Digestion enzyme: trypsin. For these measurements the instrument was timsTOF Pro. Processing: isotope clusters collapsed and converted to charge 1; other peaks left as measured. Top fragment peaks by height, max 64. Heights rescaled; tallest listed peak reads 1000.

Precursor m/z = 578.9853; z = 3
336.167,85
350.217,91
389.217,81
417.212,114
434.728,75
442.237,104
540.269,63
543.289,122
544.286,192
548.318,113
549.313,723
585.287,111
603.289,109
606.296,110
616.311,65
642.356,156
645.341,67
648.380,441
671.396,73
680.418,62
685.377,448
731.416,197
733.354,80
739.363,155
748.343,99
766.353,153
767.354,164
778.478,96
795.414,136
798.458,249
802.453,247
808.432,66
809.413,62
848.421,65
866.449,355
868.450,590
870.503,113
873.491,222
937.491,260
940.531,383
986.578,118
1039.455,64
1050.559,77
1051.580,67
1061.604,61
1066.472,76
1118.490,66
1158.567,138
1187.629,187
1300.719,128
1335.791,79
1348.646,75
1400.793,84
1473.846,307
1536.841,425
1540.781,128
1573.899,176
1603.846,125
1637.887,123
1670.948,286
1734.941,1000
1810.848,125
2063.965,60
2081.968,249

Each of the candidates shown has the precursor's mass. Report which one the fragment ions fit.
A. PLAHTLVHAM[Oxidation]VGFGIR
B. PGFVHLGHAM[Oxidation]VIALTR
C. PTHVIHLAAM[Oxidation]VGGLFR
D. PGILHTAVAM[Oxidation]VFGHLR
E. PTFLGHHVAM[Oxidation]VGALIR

C, sequence PTHVIHLAAM[Oxidation]VGGLFR. b and y ions matched to peaks: 7 for A, 1 for B, 16 for C, 1 for D and 2 for E.

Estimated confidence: firm
Peak annotations: 336.167 is b3, 350.217 is int HVI, 544.286 is b10++, 548.318 is b5, 549.313 is y5, 642.356 is y12-NH3++, 648.380 is y6, 685.377 is b6, 731.416 is y7-CH4SO, 795.414 is y7, 798.458 is b7, 802.453 is y8-CH4SO, 866.449 is y8, 873.491 is y9-CH4SO, 937.491 is y9, 940.531 is b9, 986.578 is y10-CH4SO, 1050.559 is y10, 1187.629 is y11, 1300.719 is y12, 1335.791 is y13-CH4SO, 1536.841 is y14, 1573.899 is y15-CH4SO, 1637.887 is y15, 1734.941 is precursor